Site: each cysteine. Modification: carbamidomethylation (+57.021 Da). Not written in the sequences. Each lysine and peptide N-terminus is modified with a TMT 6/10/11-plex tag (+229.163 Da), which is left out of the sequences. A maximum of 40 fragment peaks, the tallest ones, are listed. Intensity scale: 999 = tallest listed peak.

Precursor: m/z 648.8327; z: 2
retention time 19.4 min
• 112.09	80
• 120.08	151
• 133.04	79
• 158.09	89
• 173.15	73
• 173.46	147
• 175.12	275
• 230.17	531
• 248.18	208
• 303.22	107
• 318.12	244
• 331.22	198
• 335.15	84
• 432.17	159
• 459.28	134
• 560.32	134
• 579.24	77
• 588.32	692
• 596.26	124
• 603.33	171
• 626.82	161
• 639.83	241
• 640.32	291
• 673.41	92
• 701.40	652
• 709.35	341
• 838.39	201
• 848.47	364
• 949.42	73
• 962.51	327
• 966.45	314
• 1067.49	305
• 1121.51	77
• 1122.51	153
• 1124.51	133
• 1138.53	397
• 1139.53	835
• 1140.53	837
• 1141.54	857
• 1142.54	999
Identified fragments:
mz,ion
175.12,y1
335.15,y2
596.26,y4
709.35,y5
838.39,y6
966.45,y7
331.22,b1
459.28,b2
588.32,b3
701.40,b4
848.47,b5
962.51,b6
158.09,y1-NH3
318.12,y2-NH3
432.17,y3-NH3
579.24,y4-NH3
949.42,y7-NH3
303.22,a1
560.32,a3
673.41,a4
639.83,parent-H2O++
640.32,parent-NH3++
112.09,imm(R-NH3)
120.08,imm(F)
133.04,imm(C(cam))
230.17,whole tag
Matches: {"TQEIFNCR": 0.99}
Calculated mass: 1295.6495 Da | Mass error: +1.0 ppm | Share of listed intensity explained: 53% | Cleavages seen: 7 of 7 | From protein: Dynein axonemal intermediate chain 3 (DNAI3, Q8IWG1) | Protein's organism: Homo sapiens

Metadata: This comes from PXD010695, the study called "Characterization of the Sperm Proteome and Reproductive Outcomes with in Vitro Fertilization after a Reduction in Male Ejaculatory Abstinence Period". In terms of species, the sample is from Homo sapiens. Sample details: material: sperm from semen; clinical group: normal. Digested with trypsin. Note that the data were acquired on Orbitrap Fusion with HCD fragmentation.